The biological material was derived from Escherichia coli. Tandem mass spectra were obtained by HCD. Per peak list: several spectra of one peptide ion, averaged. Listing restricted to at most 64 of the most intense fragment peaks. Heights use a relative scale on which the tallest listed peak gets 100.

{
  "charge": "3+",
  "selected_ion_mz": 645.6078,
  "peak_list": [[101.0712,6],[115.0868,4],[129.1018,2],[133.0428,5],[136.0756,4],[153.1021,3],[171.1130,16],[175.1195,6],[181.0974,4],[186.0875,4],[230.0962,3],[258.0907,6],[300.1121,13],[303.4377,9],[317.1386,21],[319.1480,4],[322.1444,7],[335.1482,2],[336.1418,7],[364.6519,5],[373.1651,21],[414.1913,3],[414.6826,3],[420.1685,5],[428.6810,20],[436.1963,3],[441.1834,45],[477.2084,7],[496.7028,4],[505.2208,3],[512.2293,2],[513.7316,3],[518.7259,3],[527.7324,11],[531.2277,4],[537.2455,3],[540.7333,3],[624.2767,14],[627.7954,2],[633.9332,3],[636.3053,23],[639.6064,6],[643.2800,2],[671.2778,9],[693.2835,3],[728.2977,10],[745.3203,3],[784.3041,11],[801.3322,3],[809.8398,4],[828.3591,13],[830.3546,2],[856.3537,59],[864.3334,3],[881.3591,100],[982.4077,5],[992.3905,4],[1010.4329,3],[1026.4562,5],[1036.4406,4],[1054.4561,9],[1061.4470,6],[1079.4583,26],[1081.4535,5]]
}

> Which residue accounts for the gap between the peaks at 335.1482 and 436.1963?
Taking the difference yields 101.0481, in agreement with threonine (T), residue mass 101.0477.

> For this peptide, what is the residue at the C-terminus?
The residue is arginine (R).

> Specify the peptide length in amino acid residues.
It contains 16 residues.

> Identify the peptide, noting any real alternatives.
C[Carbamidomethyl]RPPC[Carbamidomethyl]GQPTPC[Carbamidomethyl]STTC[Carbamidomethyl]R, probability 99%

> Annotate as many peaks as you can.
881.3591	y(7)
856.3537	b(7)
441.1834	y(7)(2+)
1079.4583	y(9)
317.1386	b(2)
428.6810	b(7)(2+)
624.2767	y(5)
828.3591	a(7)
300.1121	b(2)-NH3
784.3041	y(6)
527.7324	b(9)(2+)
728.2977	b(6)
671.2778	b(5)
1054.4561	b(9)
477.2084	b(8)(2+)
336.1418	b(5)(2+)
639.6064	precursor-H2O(3+)
175.1195	y(1)
1061.4470	y(9)-H2O
101.0712	Q immonium
258.0907	internal PC[Carbamidomethyl]
982.4077	y(8)
364.6519	b(6)(2+)
133.0428	a(1)
420.1685	b(7)-NH3(2+)
1026.4562	a(9)
809.8398	y(14)(2+)
186.0875	internal GQ
531.2277	y(9)-H2O(2+)
1036.4406	b(9)-H2O
230.0962	internal PC[Carbamidomethyl]-CO
537.2455	y(4)
518.7259	b(9)-H2O(2+)
414.1913	b(3)
801.3322	y(14)-NH3(2+)
864.3334	y(7)-NH3
436.1963	y(3)
643.2800	a(5)
335.1482	y(2)

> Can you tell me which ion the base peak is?
The annotation at m/z 881.3591 is y(7), which stands for the last 7 residues (PCSTTCR), charge 1+.

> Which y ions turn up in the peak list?
y1, y2, y3, y4, y5, y6, y7, y8, y9 and y14.